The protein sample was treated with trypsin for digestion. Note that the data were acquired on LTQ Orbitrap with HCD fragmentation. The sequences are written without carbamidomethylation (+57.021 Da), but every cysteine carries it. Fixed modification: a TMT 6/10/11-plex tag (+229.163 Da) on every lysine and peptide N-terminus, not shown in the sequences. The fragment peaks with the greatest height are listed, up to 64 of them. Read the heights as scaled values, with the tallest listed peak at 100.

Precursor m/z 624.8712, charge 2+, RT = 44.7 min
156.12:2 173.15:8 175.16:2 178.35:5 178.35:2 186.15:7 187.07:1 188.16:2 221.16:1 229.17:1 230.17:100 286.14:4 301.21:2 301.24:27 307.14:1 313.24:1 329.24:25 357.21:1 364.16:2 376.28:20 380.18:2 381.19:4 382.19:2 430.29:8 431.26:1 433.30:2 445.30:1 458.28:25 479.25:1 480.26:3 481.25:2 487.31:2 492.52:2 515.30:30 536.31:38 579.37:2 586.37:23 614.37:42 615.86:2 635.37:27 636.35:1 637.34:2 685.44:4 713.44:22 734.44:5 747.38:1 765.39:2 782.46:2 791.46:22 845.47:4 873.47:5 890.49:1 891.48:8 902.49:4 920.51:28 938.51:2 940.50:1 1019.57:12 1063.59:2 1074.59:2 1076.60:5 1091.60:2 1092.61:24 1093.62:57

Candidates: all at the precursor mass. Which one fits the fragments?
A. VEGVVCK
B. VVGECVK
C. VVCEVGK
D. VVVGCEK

A
The number of matched b and y ions is 12 for A, 6 for B, 5 for C and 4 for D.

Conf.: high, 99%
Ions assigned: 187.07 -> int. EG, 230.17 -> tag ion, 286.14 -> int. EGV, 301.24 -> a1, 329.24 -> b1, 376.28 -> y1, 430.29 -> a2, 458.28 -> b2, 487.31 -> a3, 515.30 -> b3, 536.31 -> y2, 586.37 -> a4, 614.37 -> b4, 615.86 -> precursor-H2O++, 635.37 -> y3, 685.44 -> a5, 713.44 -> b5, 734.44 -> y4, 791.46 -> y5, 845.47 -> a6, 873.47 -> b6, 902.49 -> y6-H2O, 920.51 -> y6